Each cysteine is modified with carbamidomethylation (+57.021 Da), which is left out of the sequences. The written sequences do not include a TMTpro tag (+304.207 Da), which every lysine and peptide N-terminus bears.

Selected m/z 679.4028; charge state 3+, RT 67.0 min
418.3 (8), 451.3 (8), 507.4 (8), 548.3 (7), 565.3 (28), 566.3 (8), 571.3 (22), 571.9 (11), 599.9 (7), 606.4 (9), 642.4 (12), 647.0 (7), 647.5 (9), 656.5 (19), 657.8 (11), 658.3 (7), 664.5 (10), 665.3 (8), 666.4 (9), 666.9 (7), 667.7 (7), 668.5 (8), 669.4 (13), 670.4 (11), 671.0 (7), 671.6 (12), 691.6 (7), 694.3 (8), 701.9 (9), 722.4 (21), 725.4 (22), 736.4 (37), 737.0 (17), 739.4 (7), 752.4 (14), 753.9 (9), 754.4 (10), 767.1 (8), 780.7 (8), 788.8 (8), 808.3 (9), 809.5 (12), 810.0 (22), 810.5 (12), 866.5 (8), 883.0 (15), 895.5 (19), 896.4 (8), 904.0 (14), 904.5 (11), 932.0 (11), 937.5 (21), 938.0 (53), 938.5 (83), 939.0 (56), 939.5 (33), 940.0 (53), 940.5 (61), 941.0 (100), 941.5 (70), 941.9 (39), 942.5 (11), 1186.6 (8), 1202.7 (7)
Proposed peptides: {"LKYQGLCPPVPR": "very high"}
Formula: C81[13C]14H156N20[15N]4O22S; Theoretical neutral mass: 2035.1898 Da; Precursor mass error: -1.6 ppm; Intensity explained: 22%; Backbone bonds with an ion: 9 of 11; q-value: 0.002; Measured neutral mass: 2035.187 Da
Peak labels:
418.3 8 b1
451.3 8 y4-NH3
507.4 8 b3++
548.3 7 y5-NH3
565.3 28 y5
566.3 8 y5 isotope
571.3 22 b4++
571.9 11 unknown
599.9 7 b5++
606.4 9 unknown
642.4 12 unknown
647.0 7 unknown
647.5 9 b6-H2O++
656.5 19 b6++
657.8 11 unknown
658.3 7 unknown
664.5 10 unknown
665.3 8 unknown
666.4 9 unknown
666.9 7 unknown
667.7 7 unknown
668.5 8 unknown
669.4 13 unknown
670.4 11 unknown
671.0 7 unknown
671.6 12 unknown
691.6 7 unknown
694.3 8 unknown
701.9 9 unknown
722.4 21 unknown
725.4 22 y6
736.4 37 b7++
737.0 17 unknown
739.4 7 unknown
752.4 14 unknown
753.9 9 unknown
754.4 10 unknown
767.1 8 unknown
780.7 8 unknown
788.8 8 unknown
808.3 9 unknown
809.5 12 unknown
810.0 22 y11++
810.5 12 unknown
866.5 8 unknown
883.0 15 b10++
895.5 19 y8
896.4 8 y8 isotope
904.0 14 unknown
904.5 11 unknown
932.0 11 b11++
937.5 21 unknown
938.0 53 unknown
938.5 83 unknown
939.0 56 unknown
939.5 33 unknown
940.0 53 unknown
940.5 61 unknown
941.0 100 unknown
941.5 70 unknown
941.9 39 unknown
942.5 11 unknown
1186.6 8 y10
1202.7 7 unknown

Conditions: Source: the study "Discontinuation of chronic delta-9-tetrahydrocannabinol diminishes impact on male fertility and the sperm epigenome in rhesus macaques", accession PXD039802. Organism of origin: Macaca mulatta. Recorded for this sample: run type: fraction series; material: seminal fluid; mixed conditions: pre-THC, moderate THC, heavy THC and post-discontinuation samples plus pooled reference. The sample was digested using trypsin. Recorded on Orbitrap Fusion. Expect fragment mass errors of up to 0.5 m/z.